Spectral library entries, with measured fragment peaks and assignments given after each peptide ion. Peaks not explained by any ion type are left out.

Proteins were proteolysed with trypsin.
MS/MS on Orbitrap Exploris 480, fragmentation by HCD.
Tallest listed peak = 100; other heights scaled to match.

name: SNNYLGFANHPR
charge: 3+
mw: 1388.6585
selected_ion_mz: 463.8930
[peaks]
1) 110.07   12.5 imm(H)
2) 120.08   35.1 imm(F)
3) 136.08   45.2 imm(Y)
4) 174.09   7.0 a2
5) 175.12   11.1 y1
6) 177.10   23.6 int GF-CO
7) 184.07   7.6 b2-H2O
8) 185.06   17.2 b2-NH3
9) 202.08   41.1 b2
10) 205.10   10.6 int GF
11) 250.12   37.0 int NY-CO
12) 272.17   49.3 y2
13) 278.11   11.2 int NY
14) 297.66   10.9 y5²⁺
15) 299.10   11.5 b3-NH3
16) 316.12   6.8 b3
17) 371.19   12.9 y6²⁺
18) 391.19   11.9 y7-NH3²⁺
19) 399.70   42.3 y7²⁺
20) 409.23   17.2 y3
21) 456.25   20.6 y8²⁺
22) 523.27   31.8 y4
23) 594.31   55.7 y5
24) 741.38   13.3 y6
25) 781.37   7.9 y7-NH3
26) 798.40   100.0 y7
27) 911.48   28.4 y8
Confidence in the match: 0.99

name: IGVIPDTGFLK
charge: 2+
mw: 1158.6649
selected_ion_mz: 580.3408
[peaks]
1) 120.08   97.5 imm(F)
2) 129.10   30.7 y1-H2O
3) 130.09   13.0 y1-NH3
4) 147.11   18.2 y1
5) 171.11   24.7 b2
6) 270.18   52.0 b3
7) 318.18   15.6 int GFL
8) 389.21   14.1 y7²⁺
9) 518.22   13.5 int PDTGF
10) 565.33   27.6 y5
11) 631.31   11.0 int PDTGFL
12) 777.41   100.0 y7
13) 890.50   18.1 y8
14) 1046.59   14.1 y10
Confidence in the match: 0.99